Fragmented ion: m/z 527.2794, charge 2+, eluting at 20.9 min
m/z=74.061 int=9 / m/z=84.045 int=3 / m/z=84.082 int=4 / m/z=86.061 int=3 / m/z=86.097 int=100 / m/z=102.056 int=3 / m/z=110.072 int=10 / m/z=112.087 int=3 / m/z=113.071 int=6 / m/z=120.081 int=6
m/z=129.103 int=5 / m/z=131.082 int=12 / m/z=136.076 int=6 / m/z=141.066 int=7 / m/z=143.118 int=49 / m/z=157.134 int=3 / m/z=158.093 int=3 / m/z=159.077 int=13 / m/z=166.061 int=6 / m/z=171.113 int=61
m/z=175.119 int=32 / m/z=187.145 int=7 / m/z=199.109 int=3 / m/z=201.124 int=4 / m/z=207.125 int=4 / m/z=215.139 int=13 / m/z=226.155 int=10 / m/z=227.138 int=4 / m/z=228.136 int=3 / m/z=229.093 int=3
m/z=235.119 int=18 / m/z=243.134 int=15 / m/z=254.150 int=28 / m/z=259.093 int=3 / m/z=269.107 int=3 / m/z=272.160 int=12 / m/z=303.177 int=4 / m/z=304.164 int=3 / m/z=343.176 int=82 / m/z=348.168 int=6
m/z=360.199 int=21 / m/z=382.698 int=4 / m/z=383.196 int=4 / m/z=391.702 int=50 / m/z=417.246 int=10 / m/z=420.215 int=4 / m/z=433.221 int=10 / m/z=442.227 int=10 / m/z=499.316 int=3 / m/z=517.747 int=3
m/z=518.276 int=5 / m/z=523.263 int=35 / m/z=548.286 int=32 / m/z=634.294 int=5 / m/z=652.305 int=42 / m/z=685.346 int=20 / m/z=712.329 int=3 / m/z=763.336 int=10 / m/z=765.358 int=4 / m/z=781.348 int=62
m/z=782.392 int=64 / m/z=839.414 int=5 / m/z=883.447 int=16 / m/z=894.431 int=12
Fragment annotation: y1 +R 175.119; y2 +E 304.164; y3 +I 417.246; y4 +M 548.286; y5 +H 685.346; y5++ 343.176; y6 +P 782.392; y6++ 391.702; y7 +T 883.447; y7++ 442.227; b2 +AV 171.113; b3 +T 272.160; y1-NH3 158.093; y6-H2O++ 382.698; y7-H2O++ 433.221; b3-H2O 254.150; a2 143.118; precursor-H2O++ 518.276; internal TP 199.109; internal VT 201.124; internal PH-CO 207.125; internal IE-CO 215.139; internal PH 235.119; internal IE 243.134; internal HM 269.107; imm(T) 74.061; imm(E-H2O) 84.045; imm(L/I) 86.097; imm(E) 102.056; imm(H) 110.072; imm(R-NH3) 112.087
Top candidate: AVTPHMIER (confident)
Molecular formula: C45H76N14O13S; Monoisotopic mass: 1052.5437 Da; Protein match: Short chain dehydrogenase (FRAAL2457, Q0RMZ0); Protein positions: 144-152; Stretches of unproven order: A1-V2
Another precursor seems to contribute: GTIEEYGQR/2 at m/z 526.75, with b2 159.077; y2 303.177; y3 360.199; y4 523.263; y5 652.305; y6 781.348; y7 894.431

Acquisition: Organism of origin: Frankia alni ACN14a. The sample: strain: ACN14a. The sample was digested using trypsin. Source instrument: Q Exactive.